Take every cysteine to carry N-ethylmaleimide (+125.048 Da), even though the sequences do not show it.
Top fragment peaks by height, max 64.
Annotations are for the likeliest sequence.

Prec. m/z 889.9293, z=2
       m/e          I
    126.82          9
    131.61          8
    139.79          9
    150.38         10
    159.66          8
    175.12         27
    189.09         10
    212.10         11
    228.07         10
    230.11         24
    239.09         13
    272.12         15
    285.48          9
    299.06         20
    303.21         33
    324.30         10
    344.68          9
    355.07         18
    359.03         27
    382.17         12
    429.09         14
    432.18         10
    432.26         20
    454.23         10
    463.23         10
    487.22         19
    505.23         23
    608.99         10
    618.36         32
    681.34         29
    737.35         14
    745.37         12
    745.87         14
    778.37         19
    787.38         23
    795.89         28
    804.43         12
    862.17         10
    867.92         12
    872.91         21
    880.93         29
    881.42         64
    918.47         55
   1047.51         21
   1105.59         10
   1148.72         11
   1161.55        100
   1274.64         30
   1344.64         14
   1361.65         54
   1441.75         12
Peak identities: 1161.55 is y10, 881.42 is precursor-NH3++, 918.47 is y8, 1361.65 is y12, 303.21 is y2, 618.36 is y5, 1274.64 is y11, 681.34 is y12++, 880.93 is precursor-H2O++, 795.89 is y14++, 175.12 is y1, 230.11 is int. TQ, 505.23 is b5, 787.38 is y14-NH3++, 1047.51 is y9, 432.26 is y3, 487.22 is b5-H2O, 272.12 is b3-H2O, 1344.64 is y12-NH3, 745.87 is y13++ 13C, 804.43 is y7, 745.37 is y13++, 212.10 is int. TQ-H2O, 189.09 is b2
Proposed peptide: TSTQSINENADSVEKR (prob. 99%)
Formula: C70H119N23O31
Calculated monoisotopic mass: 1777.8442 Da
Precursor error: -0.1 ppm
Intensity explained: 68%
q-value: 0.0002
Protein: Karst, isoform E (kst, A8JNJ6)
Protein positions: 988-1003
Protein's organism: Drosophila melanogaster

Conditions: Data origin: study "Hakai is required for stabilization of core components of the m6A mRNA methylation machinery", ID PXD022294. Sample source (organism): Drosophila melanogaster. Experimental condition: strain: S2R+; material: cells; genotype: control knockdown (lacZ dsRNA). Digested with trypsin. Spectra were recorded on Q Exactive Plus using HCD fragmentation.